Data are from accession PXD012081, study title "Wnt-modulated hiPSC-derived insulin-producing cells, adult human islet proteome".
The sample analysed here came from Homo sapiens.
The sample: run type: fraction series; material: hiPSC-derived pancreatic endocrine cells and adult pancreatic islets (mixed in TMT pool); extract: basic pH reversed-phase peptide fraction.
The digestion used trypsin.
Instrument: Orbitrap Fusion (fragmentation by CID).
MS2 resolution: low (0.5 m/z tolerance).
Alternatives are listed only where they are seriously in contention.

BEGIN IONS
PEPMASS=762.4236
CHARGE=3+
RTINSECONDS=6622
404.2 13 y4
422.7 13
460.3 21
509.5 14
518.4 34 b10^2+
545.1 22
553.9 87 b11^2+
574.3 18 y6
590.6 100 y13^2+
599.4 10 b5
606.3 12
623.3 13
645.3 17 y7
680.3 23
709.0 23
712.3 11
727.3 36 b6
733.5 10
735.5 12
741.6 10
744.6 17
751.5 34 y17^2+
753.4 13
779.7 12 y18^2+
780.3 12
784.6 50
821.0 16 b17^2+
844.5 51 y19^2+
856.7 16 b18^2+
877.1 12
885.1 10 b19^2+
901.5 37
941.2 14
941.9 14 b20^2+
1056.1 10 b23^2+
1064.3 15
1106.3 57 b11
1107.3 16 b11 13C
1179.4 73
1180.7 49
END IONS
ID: [+229.1629]-GSPGAQGPPGAPGPLGIAGITGAR - very likely, 90%
Modified residues: a TMT 6/10/11-plex tag on the N-terminus
Elemental formula: C97[13C]4H166N29[15N]O30
Calculated monoisotopic mass: 2284.2491 Da
Intensity explained: 54%
Cleavages seen: 10 of 23
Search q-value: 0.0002
Source protein: Collagen alpha-1(III) chain (COL3A1, P02461)
Location: 933-956
Taxon: Homo sapiens
Precursor neutral mass: 2284.249 Da
Order not shown by the fragments: G1-A5, P8-G10, P12-I17, T21-A23